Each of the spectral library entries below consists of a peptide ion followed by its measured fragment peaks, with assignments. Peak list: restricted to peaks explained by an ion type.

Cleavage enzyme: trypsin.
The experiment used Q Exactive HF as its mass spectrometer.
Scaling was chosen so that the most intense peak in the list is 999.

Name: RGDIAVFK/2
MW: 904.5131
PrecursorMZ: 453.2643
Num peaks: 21
112.087 41 imm(R-NH3)
120.081 999 imm(F)
129.102 714 y1-H2O+
130.086 402 y1-NH3+
147.113 549 y1+
276.169 56 y2-H2O+
277.153 29 y2-NH3+
294.181 367 y2+
312.128 29 b3-NH3+
329.156 200 b3+
393.250 52 y3+
424.232 30 b4-H2O+
442.237 167 b4+
485.281 87 a5+
496.249 44 b5-NH3+
513.278 683 b5+
584.351 621 a6+
595.317 44 b6-NH3+
612.346 730 b6+
731.418 318 a7+
759.415 198 b7+
Conf.: almost certain

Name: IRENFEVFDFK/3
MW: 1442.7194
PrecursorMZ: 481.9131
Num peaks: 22
102.055 223 imm(E)
120.080 999 imm(F)
129.102 219 y1-H2O+
130.086 105 y1-NH3+
147.112 196 y1+
253.165 108 b2-NH3+
270.191 40 b2+
276.170 61 y2-H2O+
294.180 487 y2+
362.171 116 int(VFD)
409.207 128 y3+
485.282 79 a4+
496.250 51 b4-NH3+
513.276 399 b4+
556.275 260 y4+
632.350 251 a5+
655.343 241 y5+
660.345 243 b5+
761.394 86 a6+
766.368 38 y6-H2O+
784.379 47 y6+
789.387 203 b6+
Conf.: almost certain

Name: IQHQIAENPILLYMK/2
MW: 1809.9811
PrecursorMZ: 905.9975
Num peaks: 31
101.071 170 imm(Q)
110.071 999 imm(H)
129.102 320 y1-H2O+
130.085 154 y1-NH3+
136.075 269 imm(Y)
147.112 383 y1+
183.149 274 int(PI-CO)
211.143 156 int(PI)
242.149 242 b2+
266.124 922 int(QH)
278.152 573 y2+
361.194 307 b3-H2O+
379.207 931 b3+
441.214 593 y3+
467.737 160 b8++
507.266 608 b4+
516.267 352 b9++
554.299 420 y4+
572.806 353 b10++
603.316 396 b5-NH3+
620.346 355 b5+
667.383 357 y5+
785.420 497 y13++
877.515 405 y7+
934.469 425 b8+
1120.586 228 y9+
1144.599 172 b10+
1191.640 497 y10+
1304.717 441 y11+
1415.736 193 y12-NH3+
1432.761 199 y12+
Conf.: almost certain

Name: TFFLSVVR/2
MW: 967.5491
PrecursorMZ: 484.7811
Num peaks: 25
112.087 21 imm(R-NH3)
120.080 480 imm(F)
158.093 47 y1-NH3+
173.128 27 int(LS-CO)
175.118 192 y1+
187.107 19 int(SV)
201.123 22 int(LS)
221.128 999 a2+
233.164 80 int(FL-CO)
249.123 239 b2+
257.160 69 y2-NH3+
261.159 37 int(FL)
274.186 24 y2+
330.180 32 int(FLS-H2O)
348.189 18 int(FLS)
352.213 20 y6-NH3++
373.256 33 y3+
396.190 22 b3+
443.259 20 y4-NH3+
460.287 277 y4+
556.349 24 y5-NH3+
573.371 342 y5+
702.424 26 y6-H2O+
720.438 778 y6+
867.500 35 y7+
Conf.: almost certain

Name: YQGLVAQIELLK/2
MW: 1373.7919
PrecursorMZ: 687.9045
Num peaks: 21
101.071 50 imm(Q)
129.102 101 y1-H2O+
130.086 52 y1-NH3+
136.075 999 imm(Y)
147.112 123 y1+
260.197 64 y2+
270.180 50 int(GLV)
275.101 141 b2-NH3+
292.128 245 b2+
299.169 113 int(QGL)
341.218 49 int(GLVA)
349.150 286 b3+
373.280 68 y3+
442.228 56 int(AQIE)
502.321 95 y4+
597.359 55 y11-H2O++
615.408 63 y5+
743.460 54 y6+
814.503 232 y7+
913.566 202 y8+
1083.674 341 y10+
Conf.: almost certain